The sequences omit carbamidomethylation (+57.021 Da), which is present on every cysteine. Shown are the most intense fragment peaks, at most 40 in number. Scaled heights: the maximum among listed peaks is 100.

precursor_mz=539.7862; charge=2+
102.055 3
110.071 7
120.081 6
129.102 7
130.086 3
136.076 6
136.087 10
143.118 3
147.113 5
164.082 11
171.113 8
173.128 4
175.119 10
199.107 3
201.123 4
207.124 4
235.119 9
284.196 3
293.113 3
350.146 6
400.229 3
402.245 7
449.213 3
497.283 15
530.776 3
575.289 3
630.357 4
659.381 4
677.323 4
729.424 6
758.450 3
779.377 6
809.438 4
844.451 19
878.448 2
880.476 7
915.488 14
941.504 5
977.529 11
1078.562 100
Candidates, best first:
1) (+26)-HADVLDQVR [strong, 85%]
Monoisotopic mass: 1077.5567 Da
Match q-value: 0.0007
Measured neutral mass: 1077.558 Da
Residues whose order the peaks leave open: L5-D6, Q7-V8
Peak assignments:
  1078.562 prec
  844.451 y7
  915.488 y8
  164.082 b1
  175.119 y1
  136.087 a1
  235.119 b2
  402.245 y3
  110.071 Imm-H
  729.424 y6
  350.146 b3
  630.357 y5
  207.124 a2
  677.323 b6
  449.213 b4
  530.776 prec-H2O++

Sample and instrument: Species sampled: Nicotiana benthamiana. Experimental condition: material: leaf nuclear fractions and isolated Cajal bodies; extract: fluorescence-activated sorted nuclei and particles, crosslink reversed; method: label-free, Orbitrap Exploris 480, top20 HCD; pooled peak list. The protease here was trypsin. The peak lists were processed by MaxQuant, which moves fragments of known charge to their 1+ m/z.